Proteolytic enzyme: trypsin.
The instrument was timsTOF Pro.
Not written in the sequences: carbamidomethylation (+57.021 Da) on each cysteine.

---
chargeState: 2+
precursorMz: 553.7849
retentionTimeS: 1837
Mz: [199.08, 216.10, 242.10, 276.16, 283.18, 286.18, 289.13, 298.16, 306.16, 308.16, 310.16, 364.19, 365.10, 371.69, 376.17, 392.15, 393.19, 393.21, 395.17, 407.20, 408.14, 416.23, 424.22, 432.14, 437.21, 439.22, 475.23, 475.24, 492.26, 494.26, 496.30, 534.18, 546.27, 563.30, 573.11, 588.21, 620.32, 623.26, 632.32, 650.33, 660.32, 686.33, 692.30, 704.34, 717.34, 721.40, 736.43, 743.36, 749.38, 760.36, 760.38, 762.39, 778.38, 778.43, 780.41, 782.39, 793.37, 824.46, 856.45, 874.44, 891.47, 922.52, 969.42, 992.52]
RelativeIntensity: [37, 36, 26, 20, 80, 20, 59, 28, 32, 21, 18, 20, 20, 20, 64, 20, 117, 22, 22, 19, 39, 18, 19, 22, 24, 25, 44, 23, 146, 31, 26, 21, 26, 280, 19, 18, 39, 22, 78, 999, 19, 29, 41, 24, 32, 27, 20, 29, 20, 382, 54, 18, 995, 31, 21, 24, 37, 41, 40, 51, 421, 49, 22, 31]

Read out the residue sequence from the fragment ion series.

The precursor ion (m/z 553.7849, charge 2+) has a neutral mass of 1105.555 Da.

y ions, from the C-terminus, starting at water plus a proton (19.018):
y2 306.16: +287.14 = a gap that fits M + R, or T + W (order open)
y3 393.19: +87.03 = S
y4 492.26: +99.07 = V
y5 563.30: +71.04 = A
y6 650.33: +87.03 = S
y7 778.38: +128.05 = Q
y8 891.47: +113.09 = L/I
y9 992.52: +101.05 = T
MH+ minus the last y ion: 114.04 = possibly N, or G + G

Reading, N- to C-terminus: {114.04}TLQSAVS{287.14} (unresolved stretches are given as masses). L stands for leucine or isoleucine, which have the same mass.

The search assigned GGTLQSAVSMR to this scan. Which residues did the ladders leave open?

114.04 = GG (calculated 114.043)
287.14 = MR (calculated 287.142)
Peptide mass: 1105.555 Da (calculated).

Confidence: almost certain
Labelled peaks:
216.10,b_3
289.13,y_2-NH3
306.16,y_2
376.17,y_3-NH3
393.19,y_3
439.22,b_5-H2O
475.23,y_4-NH3
492.26,y_4
546.27,y_5-NH3
563.30,y_5
632.32,y_6-H2O
650.33,y_6
760.38,y_7-H2O
778.38,y_7
874.44,y_8-NH3
891.47,y_8
992.52,y_9